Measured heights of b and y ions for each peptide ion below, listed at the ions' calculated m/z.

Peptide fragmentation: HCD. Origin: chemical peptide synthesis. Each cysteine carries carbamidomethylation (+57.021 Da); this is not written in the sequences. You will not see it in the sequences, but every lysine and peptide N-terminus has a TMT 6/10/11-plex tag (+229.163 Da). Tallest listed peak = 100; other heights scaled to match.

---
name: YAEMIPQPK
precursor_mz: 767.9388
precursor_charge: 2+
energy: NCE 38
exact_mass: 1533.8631
mzs: [376.276, 393.234, 464.271, 473.328, 593.313, 601.387, 698.440, 724.354, 811.524, 837.438, 934.491, 942.564, 1062.549, 1071.607, 1142.644]
intensities: [20, 20, 13, 100, 48, 3, 52, 57, 3, 30, 1, 2, 4, 1, 2]
assignment: ["y1", "b1", "b2", "y2", "b3", "y3", "y4", "b4", "y5", "b5", "b6", "y6", "b7", "y7", "y8"]

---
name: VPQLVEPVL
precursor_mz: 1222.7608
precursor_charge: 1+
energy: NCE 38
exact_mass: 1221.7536
mzs: [231.170, 328.223, 329.239, 426.291, 457.266, 554.350, 667.434, 766.502, 895.545, 992.598]
intensities: [5, 8, 100, 6, 1, 37, 34, 15, 9, 1]
assignment: ["y2", "y3", "b1", "b2", "y4", "b3", "b4", "b5", "b6", "b7"]

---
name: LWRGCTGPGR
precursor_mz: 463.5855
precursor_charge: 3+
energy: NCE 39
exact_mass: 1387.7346
mzs: [165.100, 175.119, 232.140, 329.193, 343.221, 343.254, 371.732, 386.215, 451.747, 487.262, 523.751, 529.334, 530.782, 579.308, 607.819, 647.293, 704.314]
intensities: [10, 100, 10, 28, 7, 45, 4, 52, 4, 50, 26, 30, 69, 7, 35, 14, 48]
assignment: ["y3^2+", "y1", "y2", "y3", "b3^2+", "b1", "b4^2+", "y4", "b5^2+", "y5", "y9^2+", "b2", "b7^2+", "b8^2+", "b9^2+", "y6", "y7"]

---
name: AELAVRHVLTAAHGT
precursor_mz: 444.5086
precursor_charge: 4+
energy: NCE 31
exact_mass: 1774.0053
mzs: [120.066, 177.087, 279.138, 301.207, 314.146, 335.680, 336.205, 369.228, 385.183, 406.922, 430.250, 435.274, 440.605, 456.220, 464.284, 487.963, 503.803, 543.334, 553.338, 557.268, 581.328, 609.880, 614.371, 616.847, 660.404, 670.352, 695.922, 713.440, 731.441, 869.541]
intensities: [2, 3, 1, 4, 16, 1, 9, 3, 6, 2, 17, 35, 3, 11, 4, 2, 100, 7, 63, 27, 3, 7, 3, 4, 3, 5, 6, 1, 7, 3]
assignment: ["y1", "y2", "y6^2+", "b1", "y3", "y7^2+", "b7^3+", "b8^3+", "y4", "b9^3+", "b2", "b6^2+", "b10^3+", "y5", "b11^3+", "b12^3+", "b7^2+", "b3", "b8^2+", "y6", "y11^2+", "b9^2+", "b4", "y12^2+", "b10^2+", "y7", "b11^2+", "b5", "b12^2+", "b6"]

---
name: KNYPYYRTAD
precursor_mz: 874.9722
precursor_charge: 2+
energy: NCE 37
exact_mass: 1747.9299
mzs: [134.045, 205.082, 306.130, 462.231, 562.829, 587.428, 625.294, 644.361, 701.471, 722.411, 772.935, 788.357, 808.453, 864.534, 885.410, 1048.473, 1124.651, 1162.516, 1287.714]
intensities: [5, 8, 7, 20, 100, 62, 18, 58, 57, 70, 36, 10, 43, 57, 69, 27, 24, 32, 13]
assignment: ["y1", "y2", "y3", "y4", "b5^2+", "b1", "y5", "b6^2+", "b2", "b7^2+", "b8^2+", "y6", "b9^2+", "b3", "y7", "y8", "b5", "y9", "b6"]

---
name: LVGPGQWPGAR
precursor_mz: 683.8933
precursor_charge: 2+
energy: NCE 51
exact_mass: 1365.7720
mzs: [175.119, 246.156, 303.178, 343.254, 400.230, 442.323, 499.344, 586.310, 596.397, 653.418, 771.390, 781.477, 868.442, 925.464]
intensities: [47, 5, 4, 100, 30, 33, 45, 5, 2, 10, 2, 6, 2, 3]
assignment: ["y1", "y2", "y3", "b1", "y4", "b2", "b3", "y5", "b4", "b5", "y7", "b6", "y8", "y9"]

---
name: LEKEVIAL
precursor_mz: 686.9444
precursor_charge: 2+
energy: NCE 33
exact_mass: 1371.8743
mzs: [203.139, 343.254, 472.297, 479.802, 529.337, 585.879, 621.397, 901.592, 958.597, 1030.635, 1057.666]
intensities: [3, 5, 5, 31, 72, 100, 65, 3, 1, 3, 2]
assignment: ["y2", "b1", "b2", "b4^2+", "b5^2+", "b6^2+", "b7^2+", "y6", "b4", "y7", "b5"]

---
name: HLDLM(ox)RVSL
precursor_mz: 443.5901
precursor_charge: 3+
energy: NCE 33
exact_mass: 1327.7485
mzs: [110.071, 132.102, 184.118, 219.134, 240.660, 298.174, 354.716, 367.229, 367.715, 428.233, 474.303, 480.313, 506.284, 555.818, 595.340, 599.334, 621.339, 708.424, 734.423, 849.450]
intensities: [6, 12, 13, 9, 5, 75, 3, 100, 2, 1, 15, 8, 10, 4, 32, 7, 14, 3, 9, 8]
assignment: ["imm(H)", "y1", "b1^2+", "y2", "b2^2+", "b3^2+", "b4^2+", "b1", "y6^2+", "b5^2+", "y4", "b2", "b6^2+", "b7^2+", "b3", "b8^2+", "y5", "b4", "y6", "y7"]

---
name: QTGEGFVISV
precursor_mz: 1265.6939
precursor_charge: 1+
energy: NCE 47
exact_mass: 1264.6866
mzs: [118.086, 205.118, 358.229, 459.276, 516.298, 645.341, 702.362, 849.430]
intensities: [1, 3, 100, 25, 25, 46, 36, 4]
assignment: ["y1", "y2", "b1", "b2", "b3", "b4", "b5", "b6"]

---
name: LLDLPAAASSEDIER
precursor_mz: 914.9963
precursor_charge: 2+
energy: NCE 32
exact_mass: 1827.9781
mzs: [175.119, 304.162, 343.254, 417.246, 456.338, 532.273, 571.365, 684.449, 748.347, 781.502, 835.379, 852.539, 923.576, 977.453, 994.613, 1048.491, 1081.646, 1145.543, 1258.627, 1297.720, 1373.654, 1412.747, 1486.738, 1654.874]
intensities: [18, 2, 30, 28, 16, 8, 100, 37, 2, 2, 4, 7, 7, 5, 7, 5, 2, 61, 49, 3, 18, 11, 17, 6]
assignment: ["y1", "y2", "b1", "y3", "b2", "y4", "b3", "b4", "y6", "b5", "y7", "b6", "b7", "y9", "b8", "y10", "b9", "y11", "y12", "b11", "y13", "b12", "y14", "b14"]

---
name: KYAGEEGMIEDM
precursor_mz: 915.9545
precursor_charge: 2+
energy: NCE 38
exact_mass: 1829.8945
mzs: [150.058, 265.085, 568.821, 587.428, 597.332, 662.852, 719.394, 750.491, 783.916, 821.529, 841.429, 878.550, 1007.593, 1136.635, 1193.657, 1324.697]
intensities: [8, 5, 27, 10, 100, 32, 6, 4, 4, 3, 6, 2, 4, 4, 11, 6]
assignment: ["y1", "y2", "b6^2+", "b1", "b7^2+", "b8^2+", "b9^2+", "b2", "b10^2+", "b3", "b11^2+", "b4", "b5", "b6", "b7", "b8"]